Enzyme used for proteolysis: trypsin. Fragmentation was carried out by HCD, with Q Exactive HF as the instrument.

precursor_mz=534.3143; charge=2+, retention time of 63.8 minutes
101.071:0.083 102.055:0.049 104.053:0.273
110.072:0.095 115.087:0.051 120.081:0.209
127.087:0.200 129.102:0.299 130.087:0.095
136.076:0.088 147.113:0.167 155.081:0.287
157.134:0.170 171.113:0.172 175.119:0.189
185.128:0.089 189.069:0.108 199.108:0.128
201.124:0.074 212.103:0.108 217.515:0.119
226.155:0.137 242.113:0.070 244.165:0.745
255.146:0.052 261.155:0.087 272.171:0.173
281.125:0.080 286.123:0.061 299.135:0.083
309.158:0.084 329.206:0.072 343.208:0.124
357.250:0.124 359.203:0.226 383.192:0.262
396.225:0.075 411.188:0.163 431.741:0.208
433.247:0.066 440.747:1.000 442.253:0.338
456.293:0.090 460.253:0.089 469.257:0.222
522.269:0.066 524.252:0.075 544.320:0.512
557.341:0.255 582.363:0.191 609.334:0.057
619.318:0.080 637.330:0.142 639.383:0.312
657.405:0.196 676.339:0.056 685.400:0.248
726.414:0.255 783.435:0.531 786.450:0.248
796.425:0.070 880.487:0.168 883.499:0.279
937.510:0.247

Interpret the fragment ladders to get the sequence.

Precursor at m/z 534.3143 and 2+, hence neutral mass 1066.614 Da.

Reading the y ions from the C-terminus, with water plus a proton (19.018) as the start:
y1 175.119: +156.101 = R
y2 272.171: +97.052 = P
y3 343.208: +71.037 = A
y4 456.293: +113.085 = L/I
y5 557.341: +101.048 = T
y6 685.400: +128.059 = Q
y7 786.450: +101.050 = T
y8 883.499: +97.049 = P
Interval from the last y ion to the full peptide (MH+): 184.12 = possibly A + L/I

These steps get as far as <gap 184.12>PTQTLAPR, leaving the gaps open. Read L as L or I.

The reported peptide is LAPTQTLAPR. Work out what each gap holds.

Gap 184.12 -> LA (184.121)
Its calculated mass is 1066.613 Da, and the precursor gives 1066.614.

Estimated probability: 99%
Marked peaks: imm. Q (101.071) | a2 (157.134) | y1 (175.119) | b2 (185.128) | y2-NH3 (255.146) | y2 (272.171) | y3 (343.208) | y8-H2O++ (433.247) | y8++ (442.253) | y4 (456.293) | y9-NH3++ (469.257) | y5 (557.341) | y6 (685.400) | y7 (786.450) | y8 (883.499) | y9-NH3 (937.510)
Likely also present: MGPGSGPGALPK/2 at m/z 534.78, with y1 (147.113) | b2 (189.069) | y2 (244.165) | b3 (286.123) | y3 (357.250) | y6 (582.363) | y7 (639.383) | y8 (726.414) | y9 (783.435) | y10 (880.487)